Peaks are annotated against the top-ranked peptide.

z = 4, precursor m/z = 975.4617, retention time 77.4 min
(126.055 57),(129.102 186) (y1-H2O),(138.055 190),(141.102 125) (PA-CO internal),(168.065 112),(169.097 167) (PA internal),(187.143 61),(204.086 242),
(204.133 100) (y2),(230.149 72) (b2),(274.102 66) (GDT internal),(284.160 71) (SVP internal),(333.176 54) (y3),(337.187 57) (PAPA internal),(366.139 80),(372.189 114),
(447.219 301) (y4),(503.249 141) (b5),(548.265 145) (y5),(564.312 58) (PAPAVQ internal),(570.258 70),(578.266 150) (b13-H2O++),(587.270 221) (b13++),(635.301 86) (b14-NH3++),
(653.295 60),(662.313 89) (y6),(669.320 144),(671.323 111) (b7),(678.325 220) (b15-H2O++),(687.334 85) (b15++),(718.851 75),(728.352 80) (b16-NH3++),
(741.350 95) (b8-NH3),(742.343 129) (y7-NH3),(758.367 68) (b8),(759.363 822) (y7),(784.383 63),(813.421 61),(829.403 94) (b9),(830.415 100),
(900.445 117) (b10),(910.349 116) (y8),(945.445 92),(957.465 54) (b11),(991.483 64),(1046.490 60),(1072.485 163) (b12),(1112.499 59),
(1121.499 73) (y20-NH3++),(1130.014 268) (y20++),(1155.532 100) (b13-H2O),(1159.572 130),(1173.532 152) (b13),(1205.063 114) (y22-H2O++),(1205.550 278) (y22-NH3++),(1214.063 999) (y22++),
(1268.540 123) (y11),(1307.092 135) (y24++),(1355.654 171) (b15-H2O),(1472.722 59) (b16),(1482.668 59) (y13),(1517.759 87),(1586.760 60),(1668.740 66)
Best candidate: TKGDTPASAAGDTLSVPAPAVQHEDTIKTEC[Trioxidation]PNTNEGK
Confidence in the match: fairly high
Mods: trioxidation on C31 | Formula: C160H260N46O65S | Theoretical neutral mass: 3897.8174 Da | Precursor error: +0.1 ppm | Share of listed intensity explained: 77% | Backbone bonds with an ion: 22 of 37 | Observed mass: 3897.818 Da | Stretches of unproven order: T1-K2, G3-T5, P6-A7, P17-A18, P19-D25, T26-I27, K28-E30, G37-K38

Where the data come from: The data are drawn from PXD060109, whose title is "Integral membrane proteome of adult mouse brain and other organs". The biological material was derived from Mus musculus. Recorded for this sample: genotype: wild type; material: kidney; extract: integral membrane fraction (carbonate-extracted); time: adult. Protease for the digest: trypsin.